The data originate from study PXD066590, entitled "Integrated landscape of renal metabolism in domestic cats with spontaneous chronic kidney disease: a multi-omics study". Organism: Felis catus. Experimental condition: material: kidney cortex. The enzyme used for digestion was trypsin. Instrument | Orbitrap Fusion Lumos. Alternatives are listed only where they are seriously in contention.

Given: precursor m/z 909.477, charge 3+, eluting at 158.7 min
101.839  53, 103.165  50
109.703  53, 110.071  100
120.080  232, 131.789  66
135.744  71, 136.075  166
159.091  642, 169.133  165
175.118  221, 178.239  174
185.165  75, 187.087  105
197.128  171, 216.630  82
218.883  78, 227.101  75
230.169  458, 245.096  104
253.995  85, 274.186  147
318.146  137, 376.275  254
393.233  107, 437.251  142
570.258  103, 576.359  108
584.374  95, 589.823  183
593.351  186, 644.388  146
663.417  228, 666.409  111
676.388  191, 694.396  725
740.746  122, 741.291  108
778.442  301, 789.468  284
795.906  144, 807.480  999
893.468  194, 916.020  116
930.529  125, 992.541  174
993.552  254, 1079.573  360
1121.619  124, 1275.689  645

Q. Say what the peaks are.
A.
* 175.118 = y1 +R
* 274.186 = y2 +V
* 437.251 = y3 +Y
* 663.417 = y5 +LL
* 778.442 = y6 +D
* 893.468 = y7 +D
* 992.541 = y8 +V
* 1079.573 = y9 +S
* 589.823 = y10^2+ +V
* 1275.689 = y11 +P
* 393.233 = b1 +(+229.16)-Y
* 593.351 = b3 +SL
* 694.396 = b4 +T
* 807.480 = b5 +L
* 993.552 = b6 +W
* 1121.619 = b7 +Q
* 676.388 = b4-H2O
* 789.468 = b5-H2O
* 169.133 = internal-PV-CO
* 197.128 = internal-PV
* 136.075 = Imm-Y
* 159.091 = Imm-W
* 230.169 = intact tag

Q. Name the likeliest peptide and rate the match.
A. (+229.16)-YSLTLWQGASDPVSVDDLLYVR
Est. probability: 0.99
Runners-up: none